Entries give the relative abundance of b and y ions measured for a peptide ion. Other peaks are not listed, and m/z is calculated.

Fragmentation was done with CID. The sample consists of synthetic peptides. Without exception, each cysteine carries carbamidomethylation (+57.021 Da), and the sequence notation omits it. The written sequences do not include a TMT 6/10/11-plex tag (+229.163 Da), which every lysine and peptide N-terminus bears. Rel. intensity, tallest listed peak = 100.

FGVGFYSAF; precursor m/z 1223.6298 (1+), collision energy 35
377.239 9 b1
434.260 18 b2
533.328 33 b3
590.350 35 b4
737.418 77 b5
847.398 5 y8
900.482 96 b6
987.514 100 b7
1058.551 100 b8

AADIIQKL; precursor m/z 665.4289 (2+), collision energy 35
301.207 11 b1
372.244 9 b2
487.271 100 b3
489.360 18 y2
600.355 95 b4
617.418 27 y3
713.440 20 b5
730.502 30 y4
841.498 18 b6
843.586 93 y5
958.613 19 y6
1029.651 20 y7

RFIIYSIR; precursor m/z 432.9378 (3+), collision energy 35
175.119 28 y1
193.639 18 b1 2+
267.173 8 b2 2+
269.653 3 y4 2+
288.203 5 y2
323.716 13 b3 2+
375.235 25 y3
380.258 11 b4 2+
386.271 5 b1
461.789 20 b5 2+
505.305 100 b6 2+
533.340 3 b2
538.298 72 y4
561.847 48 b7 2+
646.424 2 b3
651.382 20 y5
759.508 3 b4
764.466 6 y6
911.535 3 y7
1009.603 9 b6